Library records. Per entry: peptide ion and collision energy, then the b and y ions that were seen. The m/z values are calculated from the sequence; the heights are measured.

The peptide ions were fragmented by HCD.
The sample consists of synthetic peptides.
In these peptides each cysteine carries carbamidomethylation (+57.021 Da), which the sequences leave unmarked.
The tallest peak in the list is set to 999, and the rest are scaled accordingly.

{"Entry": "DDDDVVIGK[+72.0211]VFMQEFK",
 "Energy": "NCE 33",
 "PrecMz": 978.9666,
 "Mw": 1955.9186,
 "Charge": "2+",
 "mz": [147.113, 231.061, 294.181, 346.088, 423.224, 461.115, 551.282, 560.183, 564.792, 659.252, 682.323, 772.336, 829.391, 928.460, 1029.474, 1128.576, 1185.597, 1298.681, 1397.750, 1496.818],
 "rel": [116, 367, 155, 413, 68, 999, 176, 637, 16, 148, 239, 35, 409, 218, 33, 90, 716, 456, 270, 25],
 "label": ["y1", "b2", "y2", "b3", "y3", "b4", "y4", "b5", "y8++", "b6", "y5", "b7", "y6", "y7", "b9", "y8", "y9", "y10", "y11", "y12"]}

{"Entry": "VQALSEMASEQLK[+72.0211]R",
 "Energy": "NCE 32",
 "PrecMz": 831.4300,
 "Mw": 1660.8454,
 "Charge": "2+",
 "mz": [175.119, 228.134, 299.171, 375.235, 412.255, 488.319, 499.287, 616.378, 717.867, 745.420, 759.371, 832.452, 903.489, 917.440, 1034.530, 1163.573, 1250.604, 1287.625, 1363.689, 1434.726],
 "rel": [371, 612, 642, 124, 52, 81, 54, 125, 8, 104, 33, 999, 278, 21, 263, 144, 523, 16, 127, 299],
 "label": ["y1", "b2", "b3", "y2", "b4", "y3", "b5", "y4", "y12++", "y5", "b7", "y6", "y7", "b9", "y8", "y9", "y10", "b12", "y11", "y12"]}

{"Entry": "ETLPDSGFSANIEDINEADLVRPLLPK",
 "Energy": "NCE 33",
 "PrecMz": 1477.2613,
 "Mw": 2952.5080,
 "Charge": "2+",
 "mz": [147.113, 231.098, 244.166, 357.250, 567.386, 723.488, 822.556, 918.017, 935.640, 975.039, 1050.667, 1121.704, 1199.634, 1250.747, 1305.674, 1362.216, 1364.790, 1477.874, 1592.901, 1721.943, 1835.027, 1949.070],
 "rel": [103, 192, 907, 155, 348, 715, 220, 98, 946, 90, 384, 557, 112, 253, 645, 151, 999, 446, 615, 744, 230, 217],
 "label": ["y1", "b2", "y2", "y3", "y5", "y6", "y7", "y16++", "y8", "y17++", "y9", "y10", "y22++", "y11", "y24++", "y25++", "y12", "y13", "y14", "y15", "y16", "y17"]}

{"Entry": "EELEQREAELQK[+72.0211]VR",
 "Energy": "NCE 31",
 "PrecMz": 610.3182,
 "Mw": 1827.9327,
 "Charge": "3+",
 "mz": [175.119, 237.655, 259.092, 274.187, 301.685, 358.227, 372.177, 474.303, 493.233, 600.838, 602.362, 614.296, 664.868, 715.446, 729.389, 778.384, 785.931, 827.918, 844.489, 1044.568, 1114.501],
 "rel": [999, 15, 232, 174, 18, 105, 29, 263, 71, 141, 586, 86, 335, 243, 336, 77, 580, 12, 190, 11, 64],
 "label": ["y1", "y3++", "b2", "y2", "y4++", "y5++", "b3", "y3", "b8++", "y9++", "y4", "b10++", "y10++", "y5", "y11++", "b12++", "y12++", "b13++", "y6", "y8", "b9"]}

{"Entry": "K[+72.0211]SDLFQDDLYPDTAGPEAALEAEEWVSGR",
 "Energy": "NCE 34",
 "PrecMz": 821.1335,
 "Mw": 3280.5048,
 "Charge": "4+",
 "mz": [175.119, 202.095, 232.140, 288.155, 332.171, 396.200, 403.182, 516.266, 588.288, 663.335, 791.393, 944.440, 982.942, 1053.979, 1110.521, 1134.531, 1175.042, 1210.561, 1339.603],
 "rel": [430, 16, 263, 428, 17, 45, 999, 432, 43, 254, 163, 119, 33, 92, 35, 271, 329, 53, 38],
 "label": ["y1", "b3++", "y2", "b2", "b5++", "b6++", "b3", "b4", "y10++", "b5", "b6", "y18++", "b17++", "b19++", "b20++", "b9", "b21++", "b22++", "b24++"]}

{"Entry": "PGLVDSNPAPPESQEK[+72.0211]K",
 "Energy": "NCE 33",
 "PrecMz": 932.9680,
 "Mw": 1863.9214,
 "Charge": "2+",
 "mz": [147.113, 155.081, 268.166, 347.229, 367.234, 482.261, 569.293, 683.336, 691.362, 851.426, 917.457, 1014.510, 1174.574, 1182.600, 1383.675, 1498.702],
 "rel": [166, 109, 186, 116, 173, 159, 48, 85, 72, 151, 157, 999, 58, 465, 88, 60],
 "label": ["y1", "b2", "b3", "y2", "b4", "b5", "b6", "b7", "y5", "b9", "y7", "y8", "b12", "y10", "y12", "y13"]}

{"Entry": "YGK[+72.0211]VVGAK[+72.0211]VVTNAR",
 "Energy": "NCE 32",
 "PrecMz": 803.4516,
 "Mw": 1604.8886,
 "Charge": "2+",
 "mz": [175.119, 221.092, 246.156, 360.199, 374.205, 421.208, 430.253, 461.247, 465.772, 520.277, 543.817, 560.315, 573.332, 593.351, 619.345, 659.383, 676.366, 693.409, 747.404, 859.500, 930.537, 947.520, 987.558, 1046.588, 1086.627, 1145.656, 1185.695, 1246.704, 1385.811, 1442.833],
 "rel": [84, 16, 45, 58, 6, 999, 1, 149, 3, 295, 18, 145, 3, 2, 59, 155, 20, 5, 22, 171, 128, 22, 801, 18, 695, 1, 286, 1, 5, 6],
 "label": ["y1", "b2", "y2", "y3", "b7++", "b3", "y7++", "y4", "y8++", "b4", "y10++", "y5", "b10++", "y11++", "b5", "y6", "b6", "y12++", "b7", "y7", "y8", "b8", "y9", "b9", "y10", "b10", "y11", "b11", "y12", "y13"]}

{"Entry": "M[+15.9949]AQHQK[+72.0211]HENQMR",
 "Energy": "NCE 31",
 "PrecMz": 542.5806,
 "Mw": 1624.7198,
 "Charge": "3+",
 "mz": [175.119, 219.080, 274.634, 306.159, 347.138, 406.690, 407.685, 434.218, 475.219, 484.197, 507.743, 539.740, 548.261, 571.772, 612.256, 640.302, 660.791, 677.304, 704.331, 726.311, 739.849, 814.362, 1014.479, 1142.537, 1279.596],
 "rel": [531, 160, 45, 87, 330, 174, 213, 205, 267, 98, 500, 169, 937, 369, 175, 999, 26, 704, 140, 50, 199, 645, 180, 22, 47],
 "label": ["y1", "b2", "y4++", "y2", "b3", "b6++", "y6++", "y3", "b7++", "b4", "y7++", "b8++", "y4", "y8++", "b5", "y9++", "b10++", "y5", "y10++", "b11++", "y11++", "y6", "y7", "y8", "y9"]}

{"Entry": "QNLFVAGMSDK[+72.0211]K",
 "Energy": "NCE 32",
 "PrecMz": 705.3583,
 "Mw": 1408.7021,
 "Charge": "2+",
 "mz": [147.113, 243.109, 347.229, 356.193, 454.231, 462.256, 503.261, 549.288, 602.330, 673.367, 680.328, 737.350, 808.387, 907.455, 1054.524, 1063.488, 1167.608, 1263.604, 1281.651],
 "rel": [512, 743, 759, 388, 35, 190, 103, 282, 8, 32, 111, 786, 999, 391, 438, 115, 115, 83, 61],
 "label": ["y1", "b2", "y2", "b3", "y8++", "y3", "b4", "y4", "b5", "b6", "y5", "y6", "y7", "y8", "y9", "b10", "y10", "b11", "y11"]}

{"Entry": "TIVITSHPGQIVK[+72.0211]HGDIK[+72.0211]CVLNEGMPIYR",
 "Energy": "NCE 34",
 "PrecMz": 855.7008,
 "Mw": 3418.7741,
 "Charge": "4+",
 "mz": [175.119, 215.139, 274.663, 314.207, 338.182, 340.183, 427.292, 451.266, 528.339, 548.319, 615.371, 679.360, 736.381, 752.430, 758.385, 792.449, 852.460, 865.424, 878.473, 935.015, 979.467, 1034.563, 1035.073, 1092.551, 1147.647, 1191.619, 1193.616, 1246.715, 1446.832, 1583.890, 1755.939],
 "rel": [229, 627, 165, 302, 164, 20, 69, 80, 25, 965, 25, 183, 939, 120, 31, 20, 22, 457, 288, 228, 999, 45, 422, 396, 23, 92, 254, 73, 81, 46, 31],
 "label": ["y1", "b2", "y4++", "b3", "y2", "y5++", "b4", "y3", "b5", "y4", "b6", "y5", "y6", "b7", "y18+++", "b14++", "b22+++", "y7", "b16++", "b17++", "y8", "b10", "b18++", "y9", "b11", "y10", "y19++", "b12", "b13", "b14", "b16"]}

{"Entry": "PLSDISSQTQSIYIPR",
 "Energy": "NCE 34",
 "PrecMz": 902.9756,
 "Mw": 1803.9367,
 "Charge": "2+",
 "mz": [175.119, 211.144, 272.172, 298.176, 385.256, 413.203, 526.287, 548.319, 613.319, 661.403, 748.435, 828.410, 854.449, 876.494, 929.457, 977.541, 1105.600, 1192.632, 1257.632, 1279.664, 1392.748, 1507.775, 1594.807, 1707.891],
 "rel": [140, 299, 403, 151, 119, 725, 87, 180, 38, 65, 137, 17, 16, 154, 15, 274, 179, 357, 15, 999, 228, 150, 436, 70],
 "label": ["y1", "b2", "y2", "b3", "y3", "b4", "b5", "y4", "b6", "y5", "y6", "b8", "y15++", "y7", "b9", "y8", "y9", "y10", "b12", "y11", "y12", "y13", "y14", "y15"]}

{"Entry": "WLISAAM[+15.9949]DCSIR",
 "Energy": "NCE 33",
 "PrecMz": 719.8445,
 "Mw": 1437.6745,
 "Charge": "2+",
 "mz": [175.119, 288.203, 300.171, 375.235, 413.255, 500.287, 1264.570],
 "rel": [405, 230, 999, 42, 78, 48, 37],
 "label": ["y1", "y2", "b2", "y3", "b3", "b4", "b11"]}